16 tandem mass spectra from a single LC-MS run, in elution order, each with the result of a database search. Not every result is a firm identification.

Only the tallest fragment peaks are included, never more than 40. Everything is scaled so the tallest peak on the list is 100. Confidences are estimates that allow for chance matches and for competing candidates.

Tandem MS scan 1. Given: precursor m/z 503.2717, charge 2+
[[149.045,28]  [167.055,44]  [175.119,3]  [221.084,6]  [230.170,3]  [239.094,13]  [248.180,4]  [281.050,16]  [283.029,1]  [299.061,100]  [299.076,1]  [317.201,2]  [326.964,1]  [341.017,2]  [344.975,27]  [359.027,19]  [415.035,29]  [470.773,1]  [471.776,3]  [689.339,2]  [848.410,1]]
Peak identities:
175.119	y(1) +R
689.339	y(6)
317.201	b(1) +[+229.1629]-S
230.170	intact tag
Candidate: [+229.1629]-SPVC[+57.0215]GTR
Match probability: 0.90
Other possibilities: none

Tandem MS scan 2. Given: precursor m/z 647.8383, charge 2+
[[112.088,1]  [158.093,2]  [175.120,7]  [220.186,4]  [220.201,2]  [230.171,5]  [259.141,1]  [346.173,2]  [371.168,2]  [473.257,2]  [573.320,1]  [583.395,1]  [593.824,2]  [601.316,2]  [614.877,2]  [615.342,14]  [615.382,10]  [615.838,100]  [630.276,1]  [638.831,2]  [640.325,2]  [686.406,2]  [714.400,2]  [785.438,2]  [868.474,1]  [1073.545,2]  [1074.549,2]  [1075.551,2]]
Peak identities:
175.120	y(1) +R
473.257	b(3) +[+229.1629]-GGE
601.316	b(4) +Q
714.400	b(5) +I
785.438	b(6) +A
158.093	y(1)-NH3
259.141	y(2)-NH3
346.173	y(3)-NH3
868.474	b(7)-CH4SO
573.320	a(4)
686.406	a(5)
615.838	precursor-CH4SO++
638.831	precursor-H2O++
112.088	immonium R-NH3
230.171	intact tag
Candidate: [+229.1629]-GGEQIAM[+15.9949]STR
Match probability: 0.90
Other possibilities: none

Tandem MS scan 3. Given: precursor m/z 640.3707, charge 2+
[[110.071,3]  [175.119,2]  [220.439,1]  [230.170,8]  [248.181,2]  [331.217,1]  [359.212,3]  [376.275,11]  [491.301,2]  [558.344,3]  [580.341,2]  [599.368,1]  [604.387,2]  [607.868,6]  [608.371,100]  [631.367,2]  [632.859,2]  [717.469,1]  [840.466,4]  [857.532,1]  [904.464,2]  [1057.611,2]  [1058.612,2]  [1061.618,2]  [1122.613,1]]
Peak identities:
376.275	y(1) +K[+229.1629]
491.301	y(2) +D
604.387	y(3) +I
717.469	y(4) +I
359.212	b(1) +[+229.1629]-E
904.464	b(6)
857.532	y(6)-CH4SO
840.466	b(6)-CH4SO
331.217	a(1)
608.371	precursor-CH4SO++
631.367	precursor-H2O++
230.170	intact tag
Candidate: [+229.1629]-EGM[+15.9949]IIDK[+229.1629]
Match probability: 0.90
Other possibilities: none

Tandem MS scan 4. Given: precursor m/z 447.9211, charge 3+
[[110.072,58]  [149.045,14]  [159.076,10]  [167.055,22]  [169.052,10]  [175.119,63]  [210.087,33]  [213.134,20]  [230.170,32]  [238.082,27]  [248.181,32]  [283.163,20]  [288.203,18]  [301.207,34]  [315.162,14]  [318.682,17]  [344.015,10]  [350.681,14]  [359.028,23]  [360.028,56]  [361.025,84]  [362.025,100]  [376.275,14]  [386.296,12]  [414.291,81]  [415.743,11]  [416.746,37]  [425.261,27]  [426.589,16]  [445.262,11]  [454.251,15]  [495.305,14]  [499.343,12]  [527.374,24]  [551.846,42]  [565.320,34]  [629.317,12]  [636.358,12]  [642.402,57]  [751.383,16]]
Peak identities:
175.119	y(1) +R
454.251	y(4) +AHA
499.343	b(3) +[+229.1629]-IVG
426.589	precursor-CH4SO+++
110.072	immonium H
230.170	intact tag
Candidate: [+229.1629]-IVGM[+15.9949]ELAHAR
Match probability: 0.90
Other possibilities: none

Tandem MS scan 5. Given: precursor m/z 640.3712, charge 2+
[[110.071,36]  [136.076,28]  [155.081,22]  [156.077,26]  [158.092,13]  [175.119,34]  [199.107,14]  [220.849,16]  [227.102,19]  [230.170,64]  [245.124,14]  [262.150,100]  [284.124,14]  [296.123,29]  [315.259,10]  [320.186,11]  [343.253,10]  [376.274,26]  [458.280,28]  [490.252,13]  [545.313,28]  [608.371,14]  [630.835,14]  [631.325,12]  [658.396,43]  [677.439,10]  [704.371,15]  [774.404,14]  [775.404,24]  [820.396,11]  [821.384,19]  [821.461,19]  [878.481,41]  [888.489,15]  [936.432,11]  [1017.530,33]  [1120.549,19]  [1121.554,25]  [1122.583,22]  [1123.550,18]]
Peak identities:
376.274	y(1) +K[+229.1629]
490.252	b(2) +[+229.1629]-ME
704.371	b(4) +LT
230.170	intact tag
Candidate: [+229.1629]-MELTAEK[+229.1629]
Match probability: 0.90
Other possibilities: none

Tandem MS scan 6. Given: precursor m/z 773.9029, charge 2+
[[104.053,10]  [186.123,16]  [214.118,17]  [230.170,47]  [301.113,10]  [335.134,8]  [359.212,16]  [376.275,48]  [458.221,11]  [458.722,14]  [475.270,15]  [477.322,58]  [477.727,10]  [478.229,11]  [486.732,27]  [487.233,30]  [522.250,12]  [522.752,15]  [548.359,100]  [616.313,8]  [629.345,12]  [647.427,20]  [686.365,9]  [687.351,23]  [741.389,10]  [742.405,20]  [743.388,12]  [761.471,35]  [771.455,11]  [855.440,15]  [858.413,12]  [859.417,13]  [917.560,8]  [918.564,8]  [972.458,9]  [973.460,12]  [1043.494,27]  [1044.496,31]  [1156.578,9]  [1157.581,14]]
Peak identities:
376.275	y(1) +K[+229.1629]
359.212	b(1) +[+229.1629]-E
230.170	intact tag
Candidate: [+229.1629]-EWGYGEGYK[+229.1629]
Match probability: 0.90
Other possibilities: none
Probably co-isolated: [+229.1629]-STGPGGGDGGALGADGVNVATK[+229.1629] (3+), giving b(3) 475.270, y(2) 477.322, y(3) 548.359, b(5) 629.345, y(4) 647.427, b(6) 686.365, b(7) 743.388, y(5) 761.471, b(8) 858.413, y(7) 917.560, b(10) 972.458, b(11) 1043.494, b(12) 1156.578

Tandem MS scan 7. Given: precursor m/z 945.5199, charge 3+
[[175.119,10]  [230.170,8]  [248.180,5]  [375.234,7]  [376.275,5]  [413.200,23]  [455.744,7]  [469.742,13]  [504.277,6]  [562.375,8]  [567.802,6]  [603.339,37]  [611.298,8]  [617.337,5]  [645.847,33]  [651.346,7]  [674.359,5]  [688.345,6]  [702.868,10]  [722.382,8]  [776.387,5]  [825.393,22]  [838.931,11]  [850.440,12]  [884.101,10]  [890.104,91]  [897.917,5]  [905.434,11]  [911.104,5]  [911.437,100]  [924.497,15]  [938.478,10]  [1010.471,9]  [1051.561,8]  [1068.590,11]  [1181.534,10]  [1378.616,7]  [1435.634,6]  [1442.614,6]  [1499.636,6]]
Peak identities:
376.275	y(1) +K[+229.1629]
562.375	y(3) +SV
688.345	b(5)
838.931	b(14)++
674.359	b(11)-H2O++
230.170	intact tag
Candidate: [+229.1629]-SGAQDAHEAIRPVDVAITPDSVK[+229.1629]
Match probability: 0.55
Other possibilities: none

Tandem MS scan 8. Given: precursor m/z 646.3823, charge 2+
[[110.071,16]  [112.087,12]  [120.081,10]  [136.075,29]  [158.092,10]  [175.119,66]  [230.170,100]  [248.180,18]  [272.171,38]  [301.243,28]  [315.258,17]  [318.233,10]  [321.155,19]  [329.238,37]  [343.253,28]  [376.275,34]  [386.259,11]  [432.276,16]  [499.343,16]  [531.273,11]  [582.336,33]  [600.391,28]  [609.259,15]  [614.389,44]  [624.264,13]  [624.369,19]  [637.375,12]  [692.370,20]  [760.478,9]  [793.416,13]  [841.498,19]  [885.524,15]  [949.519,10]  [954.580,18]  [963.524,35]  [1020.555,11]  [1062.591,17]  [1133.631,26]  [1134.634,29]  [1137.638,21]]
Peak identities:
175.119	y(1) +R
692.370	y(6)
793.416	y(7) +T
963.524	y(9) +GL
329.238	b(1) +[+229.1629]-V
386.259	b(2) +G
499.343	b(3) +L
600.391	b(4) +T
841.498	b(7) +PSG
954.580	b(8) +L
158.092	y(1)-NH3
321.155	y(2)-NH3
301.243	a(1)
637.375	precursor-H2O++
112.087	immonium R-NH3
136.075	immonium Y
230.170	intact tag
Candidate: [+229.1629]-VGLTPSGLYR
Match probability: 0.99
Other possibilities: none

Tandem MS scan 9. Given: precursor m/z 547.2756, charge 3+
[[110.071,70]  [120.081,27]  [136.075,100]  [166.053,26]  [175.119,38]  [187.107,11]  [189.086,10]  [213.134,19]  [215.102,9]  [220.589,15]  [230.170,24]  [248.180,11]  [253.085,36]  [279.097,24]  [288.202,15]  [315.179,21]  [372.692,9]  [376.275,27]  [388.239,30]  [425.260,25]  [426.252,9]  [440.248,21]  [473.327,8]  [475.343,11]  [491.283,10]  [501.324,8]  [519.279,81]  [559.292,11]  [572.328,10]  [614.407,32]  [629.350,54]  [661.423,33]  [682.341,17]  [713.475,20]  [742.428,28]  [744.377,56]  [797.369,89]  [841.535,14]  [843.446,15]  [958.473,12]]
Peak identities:
175.119	y(1) +R
288.202	y(2) +I
425.260	y(3) +H
213.134	y(3)++
572.328	y(4) +F
629.350	y(5) +G
315.179	y(5)++
744.377	y(6) +D
372.692	y(6)++
843.446	y(7) +V
958.473	y(8) +D
388.239	b(2) +[+229.1629]-GT
519.279	b(3) +M
682.341	b(4) +Y
797.369	b(5) +D
491.283	a(3)
187.107	internal DV-CO
215.102	internal DV
279.097	internal YD
110.071	immonium H
120.081	immonium F
136.075	immonium Y
230.170	intact tag
Candidate: [+229.1629]-GTMYDVDGFHIR
Match probability: 0.99
Other possibilities: none

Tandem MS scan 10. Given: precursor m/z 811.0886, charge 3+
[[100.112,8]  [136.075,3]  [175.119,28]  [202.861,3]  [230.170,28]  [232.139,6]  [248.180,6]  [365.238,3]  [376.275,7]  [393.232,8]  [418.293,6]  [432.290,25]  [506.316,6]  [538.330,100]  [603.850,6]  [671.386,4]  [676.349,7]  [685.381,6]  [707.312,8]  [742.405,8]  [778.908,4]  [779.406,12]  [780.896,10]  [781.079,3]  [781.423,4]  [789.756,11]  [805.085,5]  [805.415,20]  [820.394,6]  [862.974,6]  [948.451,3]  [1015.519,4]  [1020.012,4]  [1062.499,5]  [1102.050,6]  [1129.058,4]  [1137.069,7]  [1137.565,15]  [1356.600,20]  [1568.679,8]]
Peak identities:
175.119	y(1) +R
707.312	y(6)
820.394	y(7) +L
948.451	y(8) +Q
1062.499	y(9) +N
1356.600	y(11) +MY
1568.679	y(13) +PD
1020.012	y(15)++ +LK[+229.1629]
393.232	b(1) +[+229.1629]-Y
506.316	b(2) +L
432.290	b(3)++ +K[+229.1629]
538.330	b(5)++ +PD
603.850	b(6)++ +M
685.381	b(7)++ +Y
742.405	b(8)++ +N
862.974	b(10)++ +QL
365.238	a(1)
805.085	precursor-H2O+++
805.415	precursor-NH3+++
136.075	immonium Y
230.170	intact tag
Candidate: [+229.1629]-YLK[+229.1629]PDMYNQLC[+57.0215]SGVER
Match probability: 0.99
Other possibilities: none

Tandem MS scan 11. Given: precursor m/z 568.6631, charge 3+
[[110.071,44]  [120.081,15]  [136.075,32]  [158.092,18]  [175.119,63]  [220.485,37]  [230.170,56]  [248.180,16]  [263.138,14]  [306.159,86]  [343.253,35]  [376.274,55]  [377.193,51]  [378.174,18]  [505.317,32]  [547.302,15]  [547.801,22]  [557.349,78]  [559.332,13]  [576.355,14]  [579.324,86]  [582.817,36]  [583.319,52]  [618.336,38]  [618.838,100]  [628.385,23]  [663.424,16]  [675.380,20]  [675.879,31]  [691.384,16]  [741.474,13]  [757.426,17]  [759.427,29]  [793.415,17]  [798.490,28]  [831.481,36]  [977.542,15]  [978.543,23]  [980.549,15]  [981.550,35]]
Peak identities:
376.274	y(1) +K[+229.1629]
663.424	y(4) +SLS
628.385	b(4)
757.426	b(5) +E
110.071	immonium H
120.081	immonium F
230.170	intact tag
Candidate: [+229.1629]-DVAIEFHSLSK[+229.1629]
Match probability: 0.85
Other possibilities: none

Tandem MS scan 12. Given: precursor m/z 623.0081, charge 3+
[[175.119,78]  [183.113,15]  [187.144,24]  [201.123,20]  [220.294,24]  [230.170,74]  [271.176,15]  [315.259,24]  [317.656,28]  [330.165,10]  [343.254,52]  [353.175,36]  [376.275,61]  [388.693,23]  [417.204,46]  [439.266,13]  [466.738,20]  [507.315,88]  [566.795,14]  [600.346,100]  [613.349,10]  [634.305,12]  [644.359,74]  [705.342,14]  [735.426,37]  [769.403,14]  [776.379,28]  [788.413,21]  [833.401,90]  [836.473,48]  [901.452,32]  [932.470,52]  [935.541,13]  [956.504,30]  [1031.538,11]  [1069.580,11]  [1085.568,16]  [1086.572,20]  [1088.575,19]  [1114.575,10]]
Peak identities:
376.275	y(1) +K[+229.1629]
507.315	y(2) +M
735.426	y(4) +LD
836.473	y(5) +T
935.541	y(6) +V
634.305	b(3) +[+229.1629]-EQM[+15.9949]
705.342	b(4) +A
776.379	b(5) +A
833.401	b(6) +G
932.470	b(7) +V
1031.538	b(8) +V
769.403	b(6)-CH4SO
1114.575	b(9)-H2O
330.165	internal TLD
230.170	intact tag
Candidate: [+229.1629]-EQM[+15.9949]AAGVVTLDMK[+229.1629]
Match probability: 0.99
Other possibilities: none
Probably co-isolated: [+229.1629]-LWDGSPAIR (2+), giving y(1) 175.119, y(6) 600.346, b(3) 644.359, b(5) 788.413, y(8) 901.452, b(7) 956.504, b(8) 1069.580

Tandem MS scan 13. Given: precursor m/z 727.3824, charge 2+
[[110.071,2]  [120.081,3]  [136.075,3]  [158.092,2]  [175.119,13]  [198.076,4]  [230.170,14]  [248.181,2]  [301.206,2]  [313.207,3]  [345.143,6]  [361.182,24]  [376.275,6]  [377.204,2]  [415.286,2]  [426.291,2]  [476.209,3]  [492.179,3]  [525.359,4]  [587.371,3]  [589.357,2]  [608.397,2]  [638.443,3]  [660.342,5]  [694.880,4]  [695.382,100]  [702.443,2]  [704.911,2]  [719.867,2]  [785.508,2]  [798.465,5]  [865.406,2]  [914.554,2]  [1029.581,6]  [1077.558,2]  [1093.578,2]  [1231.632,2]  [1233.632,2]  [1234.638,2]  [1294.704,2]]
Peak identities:
175.119	y(1) +R
361.182	y(3) +GE
476.209	y(4) +D
865.406	y(7) +LFE
1077.558	y(9) +LV
377.204	b(1) +[+229.1629]-M[+15.9949]
589.357	b(3) +LV
702.443	b(4) +L
1093.578	b(7) +FED
158.092	y(1)-NH3
426.291	b(2)-CH4SO
525.359	b(3)-CH4SO
638.443	b(4)-CH4SO
785.508	b(5)-CH4SO
914.554	b(6)-CH4SO
1029.581	b(7)-CH4SO
695.382	precursor-CH4SO++
120.081	immonium F
230.170	intact tag
Candidate: [+229.1629]-M[+15.9949]LVLFEDGER
Match probability: 0.99
Other possibilities: none

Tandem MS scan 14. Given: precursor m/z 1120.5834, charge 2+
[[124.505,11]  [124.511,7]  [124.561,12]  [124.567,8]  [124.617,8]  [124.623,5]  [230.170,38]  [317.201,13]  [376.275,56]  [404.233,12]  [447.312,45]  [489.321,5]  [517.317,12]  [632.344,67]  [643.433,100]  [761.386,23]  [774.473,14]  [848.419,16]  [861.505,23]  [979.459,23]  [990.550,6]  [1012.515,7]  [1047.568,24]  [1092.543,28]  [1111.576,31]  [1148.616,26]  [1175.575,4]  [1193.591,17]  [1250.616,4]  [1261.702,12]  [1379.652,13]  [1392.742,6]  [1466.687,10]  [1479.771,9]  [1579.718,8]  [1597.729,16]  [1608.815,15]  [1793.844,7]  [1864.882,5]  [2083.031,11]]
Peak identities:
376.275	y(1) +K[+229.1629]
447.312	y(2) +A
643.433	y(4) +PV
774.473	y(5) +M
861.505	y(6) +S
990.550	y(7) +E
1047.568	y(8) +G
1148.616	y(9) +T
1261.702	y(10) +L
1392.742	y(11) +M
1479.771	y(12) +S
1608.815	y(13) +E
317.201	b(1) +[+229.1629]-S
404.233	b(2) +S
517.317	b(3) +L
632.344	b(4) +D
761.386	b(5) +E
848.419	b(6) +S
979.459	b(7) +M
1092.543	b(8) +L
1193.591	b(9) +T
1250.616	b(10) +G
1379.652	b(11) +E
1466.687	b(12) +S
1597.729	b(13) +M
1793.844	b(15) +PV
1864.882	b(16) +A
1175.575	b(9)-H2O
1579.718	b(13)-H2O
489.321	a(3)
1111.576	precursor-H2O++
230.170	intact tag
Candidate: [+229.1629]-SSLDESMLTGESMPVAK[+229.1629]
Match probability: 0.99
Other possibilities: none

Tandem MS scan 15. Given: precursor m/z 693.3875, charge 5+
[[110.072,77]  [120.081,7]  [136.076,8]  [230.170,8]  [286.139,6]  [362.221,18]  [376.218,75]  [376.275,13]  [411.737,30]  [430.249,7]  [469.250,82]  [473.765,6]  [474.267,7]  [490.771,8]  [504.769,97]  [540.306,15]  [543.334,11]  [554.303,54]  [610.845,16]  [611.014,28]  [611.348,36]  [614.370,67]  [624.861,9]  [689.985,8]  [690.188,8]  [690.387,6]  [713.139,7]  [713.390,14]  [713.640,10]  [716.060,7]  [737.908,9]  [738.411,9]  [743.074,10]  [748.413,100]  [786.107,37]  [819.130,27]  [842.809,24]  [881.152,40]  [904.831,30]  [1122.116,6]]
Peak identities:
624.861	y(11)++
737.908	y(13)++ +PE
611.014	y(16)+++ +SLR
716.060	y(19)+++ +SLD
1122.116	y(20)++ +P
748.413	y(20)+++
786.107	y(21)+++ +L
819.130	y(22)+++ +V
842.809	y(23)+++ +A
881.152	y(24)+++ +D
904.831	y(25)+++ +A
430.249	b(2) +[+229.1629]-AE
543.334	b(3) +L
614.370	b(4) +A
376.218	b(5)++ +H
411.737	b(6)++ +A
469.250	b(7)++ +D
504.769	b(8)++ +A
554.303	b(9)++ +V
610.845	b(10)++ +L
689.985	precursor-NH3^5
286.139	internal DAV
110.072	immonium H
230.170	intact tag
611.348	y(16)+++ iso1
690.188	precursor-NH3^5 iso1
690.387	precursor-NH3^5 iso2
738.411	y(13)++ iso1
Candidate: [+229.1629]-AELAHADAVLPSLDSLRPEPLATLNRPNPR
Match probability: 0.90
Other possibilities: none

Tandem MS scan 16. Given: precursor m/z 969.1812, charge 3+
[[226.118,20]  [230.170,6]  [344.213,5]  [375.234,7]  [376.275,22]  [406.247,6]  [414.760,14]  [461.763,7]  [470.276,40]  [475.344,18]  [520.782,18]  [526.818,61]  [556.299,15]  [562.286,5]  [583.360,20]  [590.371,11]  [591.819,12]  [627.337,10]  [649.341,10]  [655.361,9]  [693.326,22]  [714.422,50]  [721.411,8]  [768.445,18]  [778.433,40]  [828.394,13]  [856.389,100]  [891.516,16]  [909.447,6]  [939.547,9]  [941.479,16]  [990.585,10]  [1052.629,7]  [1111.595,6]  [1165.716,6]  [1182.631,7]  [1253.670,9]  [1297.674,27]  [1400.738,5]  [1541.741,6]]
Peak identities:
376.275	y(1) +K[+229.1629]
475.344	y(2) +V
590.371	y(3) +D
721.411	y(4) +M
778.433	y(5) +G
891.516	y(6) +L
990.585	y(7) +V
344.213	b(1) +[+229.1629]-N
655.361	b(4) +PDV
768.445	b(5) +I
1111.595	b(9)
1182.631	b(10) +A
1253.670	b(11) +A
1400.738	b(12) +F
230.170	intact tag
Candidate: [+229.1629]-NPDVISQGAAAFGAQC[+57.0215]VVLGMDVK[+229.1629]
Match probability: 0.99
Other possibilities: none

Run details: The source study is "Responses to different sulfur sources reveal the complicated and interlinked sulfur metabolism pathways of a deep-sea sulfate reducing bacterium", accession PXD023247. Sample origin: Oceanidesulfovibrio marinus. Experimental condition: run type: fraction series; strain: CS1; material: cells. The protease used was trypsin. Instrument = Q Exactive Plus; fragmentation = HCD.